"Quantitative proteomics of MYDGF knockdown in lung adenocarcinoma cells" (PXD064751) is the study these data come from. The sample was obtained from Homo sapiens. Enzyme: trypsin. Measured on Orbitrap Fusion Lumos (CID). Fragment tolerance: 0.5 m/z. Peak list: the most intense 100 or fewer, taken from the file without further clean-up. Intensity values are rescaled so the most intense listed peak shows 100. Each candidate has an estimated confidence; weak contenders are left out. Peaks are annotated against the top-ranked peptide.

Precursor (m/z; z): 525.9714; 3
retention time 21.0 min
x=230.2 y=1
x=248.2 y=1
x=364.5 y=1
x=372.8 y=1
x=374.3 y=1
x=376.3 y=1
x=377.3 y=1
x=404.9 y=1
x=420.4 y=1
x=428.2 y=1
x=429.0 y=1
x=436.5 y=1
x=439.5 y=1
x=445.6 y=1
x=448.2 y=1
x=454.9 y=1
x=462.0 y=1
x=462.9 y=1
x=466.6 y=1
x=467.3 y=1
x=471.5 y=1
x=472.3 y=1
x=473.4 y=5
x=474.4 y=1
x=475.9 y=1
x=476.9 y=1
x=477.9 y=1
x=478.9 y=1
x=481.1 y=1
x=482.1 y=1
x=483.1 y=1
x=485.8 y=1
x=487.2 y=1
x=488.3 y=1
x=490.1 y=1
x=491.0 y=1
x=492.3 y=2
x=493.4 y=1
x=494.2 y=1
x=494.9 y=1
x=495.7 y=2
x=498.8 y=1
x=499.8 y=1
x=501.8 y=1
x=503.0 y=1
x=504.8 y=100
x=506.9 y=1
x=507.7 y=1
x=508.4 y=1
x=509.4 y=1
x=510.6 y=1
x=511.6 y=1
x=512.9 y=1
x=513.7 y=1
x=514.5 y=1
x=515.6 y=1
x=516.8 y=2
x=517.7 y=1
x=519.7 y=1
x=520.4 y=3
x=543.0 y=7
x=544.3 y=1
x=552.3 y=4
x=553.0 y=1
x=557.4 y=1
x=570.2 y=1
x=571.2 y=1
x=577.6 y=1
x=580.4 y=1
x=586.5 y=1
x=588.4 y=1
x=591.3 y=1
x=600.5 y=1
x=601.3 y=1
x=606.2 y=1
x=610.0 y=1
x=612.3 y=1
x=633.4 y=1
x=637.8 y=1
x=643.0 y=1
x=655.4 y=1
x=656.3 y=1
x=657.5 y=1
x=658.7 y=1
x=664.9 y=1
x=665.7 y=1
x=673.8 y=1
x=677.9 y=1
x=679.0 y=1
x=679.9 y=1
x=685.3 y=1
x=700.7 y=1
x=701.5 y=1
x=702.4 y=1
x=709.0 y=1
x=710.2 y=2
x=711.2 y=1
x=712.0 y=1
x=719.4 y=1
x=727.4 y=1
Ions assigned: 473.4 is y2 | 474.4 is y2 isotope | 543.0 is y7++ | 552.3 is b7++
Candidates:
- [TMT6plex]-M[Oxidation]DNLLRDPK[TMT6plex] - 90%
Mods: a TMT 6/10/11-plex tag on the N-terminus, oxidation on M1 and a TMT 6/10/11-plex tag on K9
Share of listed intensity explained: 10%
Species: Homo sapiens
Order not fixed by the main ion series: M1-D2, N3-D7, P8-K9